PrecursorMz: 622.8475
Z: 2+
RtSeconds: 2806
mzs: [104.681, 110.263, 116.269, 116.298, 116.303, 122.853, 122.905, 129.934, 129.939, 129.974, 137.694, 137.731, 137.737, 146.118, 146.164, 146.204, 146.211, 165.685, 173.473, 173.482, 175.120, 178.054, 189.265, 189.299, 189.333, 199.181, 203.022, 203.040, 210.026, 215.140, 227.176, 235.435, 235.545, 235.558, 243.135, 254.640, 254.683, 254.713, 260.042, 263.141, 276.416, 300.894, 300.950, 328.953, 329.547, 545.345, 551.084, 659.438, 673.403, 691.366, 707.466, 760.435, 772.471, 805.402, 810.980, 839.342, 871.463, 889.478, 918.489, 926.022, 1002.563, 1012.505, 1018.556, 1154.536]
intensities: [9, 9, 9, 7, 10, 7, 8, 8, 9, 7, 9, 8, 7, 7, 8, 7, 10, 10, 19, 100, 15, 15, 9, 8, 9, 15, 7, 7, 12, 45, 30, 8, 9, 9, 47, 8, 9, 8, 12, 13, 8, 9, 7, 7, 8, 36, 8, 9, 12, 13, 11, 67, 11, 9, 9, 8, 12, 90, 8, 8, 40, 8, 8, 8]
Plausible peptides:
* ELIESQGSIIR, probability 99%
Modifications: none
Theoretical neutral mass: 1243.6772 Da
Precursor error: +2.6 ppm
Share of listed intensity explained: 37%
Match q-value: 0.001
Protein: Zinc resistance-associated protein (DVU_0036, Q72G25)
Observed mass: 1243.680 Da
Stretches of unproven order: E1-L2, G7-I10
Fragment annotation: {"889.48": "y8", "760.44": "y7", "243.14": "b2", "215.14": "a2", "1002.56": "y9", "545.35": "y5", "175.12": "y1", "673.40": "y6", "871.46": "y8-H2O"}

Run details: This sample is of Nitratidesulfovibrio vulgaris str. Hildenborough origin. Protease for the digest: trypsin. Fragmentation by HCD; spectra measured on Orbitrap Fusion.